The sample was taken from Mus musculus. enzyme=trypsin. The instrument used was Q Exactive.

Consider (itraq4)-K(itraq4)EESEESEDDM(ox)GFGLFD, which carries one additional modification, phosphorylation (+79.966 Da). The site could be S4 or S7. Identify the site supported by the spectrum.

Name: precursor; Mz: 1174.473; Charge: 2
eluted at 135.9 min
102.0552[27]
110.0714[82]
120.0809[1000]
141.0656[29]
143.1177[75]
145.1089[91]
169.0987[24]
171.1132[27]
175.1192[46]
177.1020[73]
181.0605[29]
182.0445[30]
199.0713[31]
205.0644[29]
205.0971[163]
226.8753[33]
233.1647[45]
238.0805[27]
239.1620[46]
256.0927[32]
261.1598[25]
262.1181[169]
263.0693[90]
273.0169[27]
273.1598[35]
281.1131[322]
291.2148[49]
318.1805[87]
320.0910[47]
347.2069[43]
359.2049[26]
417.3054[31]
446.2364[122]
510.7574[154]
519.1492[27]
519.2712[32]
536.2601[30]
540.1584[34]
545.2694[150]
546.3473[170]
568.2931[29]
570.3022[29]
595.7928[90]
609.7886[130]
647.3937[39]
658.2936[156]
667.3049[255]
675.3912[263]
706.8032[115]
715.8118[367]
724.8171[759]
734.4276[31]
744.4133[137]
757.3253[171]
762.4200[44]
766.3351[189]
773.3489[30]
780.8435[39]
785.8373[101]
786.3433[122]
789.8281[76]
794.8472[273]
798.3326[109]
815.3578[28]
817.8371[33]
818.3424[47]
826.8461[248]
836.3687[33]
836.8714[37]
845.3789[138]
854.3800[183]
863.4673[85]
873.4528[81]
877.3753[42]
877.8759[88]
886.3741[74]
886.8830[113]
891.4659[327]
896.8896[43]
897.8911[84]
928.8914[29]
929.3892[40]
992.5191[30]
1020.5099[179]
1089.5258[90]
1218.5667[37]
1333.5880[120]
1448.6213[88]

Assigned site S7: (itraq4)-K(itraq4)EESEES(ph)EDDM(ox)GFGLFD. Supporting ion data: b(4) at 762.4200, b(5) at 891.4659 and b(6) at 1020.5099. Fit: S7, not S4.

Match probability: 99%
Assignments:
120.0809	imm(F)
724.8171	b(10)-98^2
891.4659	b(5)
281.1131	y(2)
675.3912	b(3)
667.3049	b(9)-98^2
826.8461	b(12)-98^2
1020.5099	b(6)
546.3473	b(2)
262.1181	int. GFG
205.0971	int. GF
744.4133	b(4)-18
609.7886	b(8)-98^2
1333.5880	b(9)-98
798.3326	b(11)-98^2
145.1089	cleaved tag
263.0693	int. DM(ox)
1089.5258	b(7)-98
1448.6213	b(10)-98
318.1805	int. FGL
863.4673	a(5)
873.4528	b(5)-18
143.1177	int. GL-28
177.1020	int. GF-28
320.0910	int. DM(ox)G
233.1647	int. LF-28
762.4200	b(4)
929.3892	b(14)-98^2 iso1
647.3937	a(3)
1218.5667	b(8)-98
417.3054	b(1)
734.4276	a(4)
992.5191	a(6)
205.0644	int. M(ox)G
928.8914	b(14)-98^2
102.0552	imm(E)
171.1132	int. GL
261.1598	int. LF